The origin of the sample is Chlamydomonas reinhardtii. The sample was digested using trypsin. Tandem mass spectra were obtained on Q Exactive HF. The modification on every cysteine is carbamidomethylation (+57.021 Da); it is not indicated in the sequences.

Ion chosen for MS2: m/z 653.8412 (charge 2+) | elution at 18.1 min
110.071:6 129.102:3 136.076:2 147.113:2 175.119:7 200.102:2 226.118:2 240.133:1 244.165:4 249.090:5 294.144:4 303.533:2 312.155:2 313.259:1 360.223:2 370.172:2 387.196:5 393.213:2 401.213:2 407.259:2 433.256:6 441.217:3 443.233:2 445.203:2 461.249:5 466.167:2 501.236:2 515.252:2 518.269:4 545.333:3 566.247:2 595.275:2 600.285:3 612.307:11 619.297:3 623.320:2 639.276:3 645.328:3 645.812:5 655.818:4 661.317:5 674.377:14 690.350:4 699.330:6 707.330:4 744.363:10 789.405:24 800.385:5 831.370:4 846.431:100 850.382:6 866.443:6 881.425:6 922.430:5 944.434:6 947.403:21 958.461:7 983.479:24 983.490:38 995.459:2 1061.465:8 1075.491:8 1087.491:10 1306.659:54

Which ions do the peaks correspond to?
mz,ion
110.071,imm H
175.119,y1+
433.256,a4+
443.233,b4-H2O+
461.249,b4+
501.236,b5-NH3+
518.269,b5+
545.333,y5+
645.328,precursor-NH3++
674.377,y6+
789.405,y7+
846.431,y8+
944.434,b9-H2O+
983.490,y9+

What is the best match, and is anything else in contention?
(pyro)-QIVHGDETVVAR - 99%

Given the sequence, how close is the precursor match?
Referenced to the computed m/z of 653.8411, the error is +0.1 ppm.